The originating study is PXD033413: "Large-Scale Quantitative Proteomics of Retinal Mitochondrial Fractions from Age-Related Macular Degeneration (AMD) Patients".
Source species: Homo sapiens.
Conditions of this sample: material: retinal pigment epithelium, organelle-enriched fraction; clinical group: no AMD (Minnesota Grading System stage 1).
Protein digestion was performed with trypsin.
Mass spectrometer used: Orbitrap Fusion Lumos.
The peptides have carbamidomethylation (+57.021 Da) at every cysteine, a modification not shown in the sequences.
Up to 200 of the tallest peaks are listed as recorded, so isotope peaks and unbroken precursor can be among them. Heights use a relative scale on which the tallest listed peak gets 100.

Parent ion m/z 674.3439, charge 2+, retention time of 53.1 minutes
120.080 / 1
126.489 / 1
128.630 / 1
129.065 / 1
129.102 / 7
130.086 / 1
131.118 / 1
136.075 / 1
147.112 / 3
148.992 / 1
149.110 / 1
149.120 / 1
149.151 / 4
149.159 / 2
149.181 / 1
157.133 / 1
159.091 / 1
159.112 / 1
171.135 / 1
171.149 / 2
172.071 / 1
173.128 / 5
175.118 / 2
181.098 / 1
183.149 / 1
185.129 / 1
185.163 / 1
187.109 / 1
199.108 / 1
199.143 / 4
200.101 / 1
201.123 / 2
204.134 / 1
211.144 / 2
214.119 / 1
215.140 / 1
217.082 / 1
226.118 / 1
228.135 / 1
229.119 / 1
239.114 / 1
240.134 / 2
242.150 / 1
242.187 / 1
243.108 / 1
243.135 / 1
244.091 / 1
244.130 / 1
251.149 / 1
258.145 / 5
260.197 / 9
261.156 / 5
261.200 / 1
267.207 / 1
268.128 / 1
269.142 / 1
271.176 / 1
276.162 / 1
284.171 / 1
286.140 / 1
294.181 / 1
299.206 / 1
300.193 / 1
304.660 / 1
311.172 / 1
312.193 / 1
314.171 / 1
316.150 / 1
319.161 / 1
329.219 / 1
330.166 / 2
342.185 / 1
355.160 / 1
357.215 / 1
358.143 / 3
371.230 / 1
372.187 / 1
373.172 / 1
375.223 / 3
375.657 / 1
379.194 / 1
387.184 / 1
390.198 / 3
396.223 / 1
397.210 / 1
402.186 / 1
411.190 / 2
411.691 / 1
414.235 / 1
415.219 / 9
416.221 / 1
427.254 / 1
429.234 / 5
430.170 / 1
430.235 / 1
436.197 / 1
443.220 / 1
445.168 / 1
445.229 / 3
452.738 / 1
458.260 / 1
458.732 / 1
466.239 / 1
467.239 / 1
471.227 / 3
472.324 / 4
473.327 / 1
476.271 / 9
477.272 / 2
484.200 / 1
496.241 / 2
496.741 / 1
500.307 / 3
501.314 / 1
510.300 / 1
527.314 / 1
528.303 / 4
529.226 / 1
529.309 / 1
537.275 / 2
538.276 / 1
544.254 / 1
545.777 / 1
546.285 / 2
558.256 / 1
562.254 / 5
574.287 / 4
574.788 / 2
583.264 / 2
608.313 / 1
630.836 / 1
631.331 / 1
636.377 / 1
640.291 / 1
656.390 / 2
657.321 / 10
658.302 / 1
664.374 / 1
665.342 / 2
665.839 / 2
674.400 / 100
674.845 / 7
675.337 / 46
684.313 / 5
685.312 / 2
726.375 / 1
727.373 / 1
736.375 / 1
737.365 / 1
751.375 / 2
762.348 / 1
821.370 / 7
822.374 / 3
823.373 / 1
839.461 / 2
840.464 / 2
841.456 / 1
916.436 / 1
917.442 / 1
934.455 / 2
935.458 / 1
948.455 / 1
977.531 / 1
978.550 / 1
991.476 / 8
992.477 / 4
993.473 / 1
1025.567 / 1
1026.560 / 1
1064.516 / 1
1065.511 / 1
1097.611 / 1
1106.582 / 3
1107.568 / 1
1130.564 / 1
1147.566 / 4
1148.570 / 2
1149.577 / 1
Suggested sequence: SLGVGLHTFCTR
Estimated confidence: 99%
Modified residues: only the fixed ones | Formula: C58H94N18O17S | Precursor error: -2.4 ppm | Cleavages seen: 9 of 11 | Protein: Solute carrier organic anion transporter family member 1A2 (SLCO1A2, P46721) | Location: 545-556 | Taxon: Homo sapiens | Order not shown by the fragments: S1-L2, C10-T11
Explained peaks:
120.08 → Imm-F
173.13 → a2
175.12 → y1
201.12 → b2
214.12 → internal GVG
240.13 → b3-H2O
258.15 → b3
329.22 → a4
357.22 → b4
396.22 → b5-H2O
402.19 → y6-H2O²⁺
411.19 → y6²⁺
411.69 → y6²⁺ iso1
414.24 → b5
436.20 → y3
496.24 → y8²⁺
496.74 → y8²⁺ iso1
527.31 → b6
545.78 → y9²⁺
574.29 → y10²⁺
574.79 → y10²⁺ iso1
583.26 → y4
664.37 → b7
665.34 → precursor-H2O²⁺
665.84 → precursor-H2O²⁺ iso1
684.31 → y5
685.31 → y5 iso1
821.37 → y6
822.37 → y6 iso1
823.37 → y6 iso2
916.44 → y7-H2O
917.44 → y7-H2O iso1
934.46 → y7
935.46 → y7 iso1
991.48 → y8
992.48 → y8 iso1
993.47 → y8 iso2
1147.57 → y10
1148.57 → y10 iso1
1149.58 → y10 iso2